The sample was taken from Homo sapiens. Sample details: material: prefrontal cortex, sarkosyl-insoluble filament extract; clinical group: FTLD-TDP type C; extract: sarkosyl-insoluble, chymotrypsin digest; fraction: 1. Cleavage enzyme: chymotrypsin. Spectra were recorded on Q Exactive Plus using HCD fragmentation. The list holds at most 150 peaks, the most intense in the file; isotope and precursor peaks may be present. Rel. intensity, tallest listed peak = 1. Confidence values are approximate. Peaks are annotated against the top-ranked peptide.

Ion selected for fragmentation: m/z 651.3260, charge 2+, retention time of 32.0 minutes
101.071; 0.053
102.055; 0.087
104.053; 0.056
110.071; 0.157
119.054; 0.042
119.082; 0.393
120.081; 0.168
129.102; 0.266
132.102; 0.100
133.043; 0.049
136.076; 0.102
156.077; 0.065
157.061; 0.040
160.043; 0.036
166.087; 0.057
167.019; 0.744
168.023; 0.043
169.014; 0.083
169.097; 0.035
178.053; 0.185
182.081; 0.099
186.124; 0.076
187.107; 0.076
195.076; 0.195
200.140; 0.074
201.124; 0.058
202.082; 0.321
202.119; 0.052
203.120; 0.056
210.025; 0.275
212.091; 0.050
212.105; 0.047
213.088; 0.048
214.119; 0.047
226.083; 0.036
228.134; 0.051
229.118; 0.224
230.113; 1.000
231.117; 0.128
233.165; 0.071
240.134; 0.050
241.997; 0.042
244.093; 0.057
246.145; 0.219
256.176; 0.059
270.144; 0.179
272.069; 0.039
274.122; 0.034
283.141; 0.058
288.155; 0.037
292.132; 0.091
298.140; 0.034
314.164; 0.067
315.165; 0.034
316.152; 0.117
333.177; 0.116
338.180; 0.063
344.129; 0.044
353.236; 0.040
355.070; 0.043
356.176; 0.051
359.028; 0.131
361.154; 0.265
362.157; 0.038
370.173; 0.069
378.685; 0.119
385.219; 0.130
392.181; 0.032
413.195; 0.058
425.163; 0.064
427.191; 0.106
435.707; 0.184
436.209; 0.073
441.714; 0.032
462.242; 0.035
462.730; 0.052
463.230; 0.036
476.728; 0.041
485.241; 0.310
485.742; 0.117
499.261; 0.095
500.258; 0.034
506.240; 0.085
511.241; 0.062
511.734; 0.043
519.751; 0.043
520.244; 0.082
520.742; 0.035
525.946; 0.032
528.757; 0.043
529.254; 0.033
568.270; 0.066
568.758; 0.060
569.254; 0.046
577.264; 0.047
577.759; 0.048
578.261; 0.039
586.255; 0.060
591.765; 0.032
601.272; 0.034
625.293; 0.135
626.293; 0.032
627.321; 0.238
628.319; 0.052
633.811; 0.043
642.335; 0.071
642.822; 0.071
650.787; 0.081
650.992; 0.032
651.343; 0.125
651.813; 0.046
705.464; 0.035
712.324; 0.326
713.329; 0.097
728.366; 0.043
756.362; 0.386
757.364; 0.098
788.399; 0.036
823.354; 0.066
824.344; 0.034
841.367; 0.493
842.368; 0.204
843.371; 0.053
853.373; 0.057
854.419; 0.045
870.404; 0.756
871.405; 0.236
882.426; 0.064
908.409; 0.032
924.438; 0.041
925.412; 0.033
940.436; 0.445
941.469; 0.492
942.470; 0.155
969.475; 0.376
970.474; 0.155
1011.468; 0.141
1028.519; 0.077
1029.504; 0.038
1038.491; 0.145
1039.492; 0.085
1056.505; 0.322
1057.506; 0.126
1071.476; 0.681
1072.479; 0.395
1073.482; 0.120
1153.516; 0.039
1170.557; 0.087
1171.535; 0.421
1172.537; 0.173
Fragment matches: 132.10 is y1 +L; 246.15 is y2 +N; 333.18 is y3 +S; 256.18 is b2 +RV; 385.22 is b3 +E; 499.26 is b4 +N; 627.32 is b5 +Q; 314.16 is b5 2+; 756.36 is b6 +E; 378.69 is b6 2+; 870.40 is b7 +N; 435.71 is b7 2+; 969.48 is b8 +V; 485.24 is b8 2+; 1056.51 is b9 +S; 528.76 is b9 2+; 1170.56 is b10 +N; 228.13 is y2-H2O; 229.12 is y2-NH3; 315.17 is y3-H2O; 316.15 is y3-NH3; 370.17 is b6-NH3 2+; 853.37 is b7-NH3; 427.19 is b7-NH3 2+; 476.73 is b8-NH3 2+; 1038.49 is b9-H2O; 519.75 is b9-H2O 2+; 520.24 is b9-NH3 2+; 1153.52 is b10-NH3; 577.26 is b10-NH3 2+; 728.37 is a6; 1028.52 is a9; 101.07 is Q immonium; 102.06 is E immonium; 436.21 is b7 2+ isotope; 485.74 is b8 2+ isotope; 520.74 is b9-NH3 2+ isotope; 529.25 is b9 2+ isotope; 628.32 is b5 isotope; 757.36 is b6 isotope; 871.41 is b7 isotope; 970.47 is b8 isotope; 1039.49 is b9-H2O isotope; 1057.51 is b9 isotope
Putative peptide: RVENQENVSNL
Assignment confidence: 99%
PTMs: none; Error: +0.2 ppm; Explained intensity: 32%; Protein: Adenylyl cyclase-associated protein 1 (CAP1, Q01518); Protein positions: 330-340; Taxon: Homo sapiens; Neutral mass: 1300.637 Da
Further peaks fit a co-eluting peptide: TQMVESGTERY/2 at m/z 650.80, with 182.08 is y1; 230.11 is b2; 338.18 is y2; 361.15 is b3; 568.27 is y4; 625.29 is y5; 712.32 is y6; 841.37 is y7; 940.44 is y8; 1071.48 is y9